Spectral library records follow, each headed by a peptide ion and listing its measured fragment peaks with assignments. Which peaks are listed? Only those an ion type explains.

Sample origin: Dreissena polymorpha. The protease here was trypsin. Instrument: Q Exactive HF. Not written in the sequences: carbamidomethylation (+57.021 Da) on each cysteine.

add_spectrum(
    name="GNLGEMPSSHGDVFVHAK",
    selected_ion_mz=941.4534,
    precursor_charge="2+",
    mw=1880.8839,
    msms=[(172.072, 61, "b2"), (218.149, 16, "y2"), (285.154, 13, "b3"), (325.150, 13, "b4-NH3"), (355.208, 64, "y3"), (454.195, 16, "b5-NH3"), (471.214, 14, "b5"), (640.822, 19, "y12(2+)"), (700.403, 15, "y6"), (706.338, 23, "y13(2+)"), (872.463, 22, "y8"), (1009.513, 19, "y9"), (1280.638, 100, "y12"), (1428.635, 15, "b14")]
)
Match confidence: 99%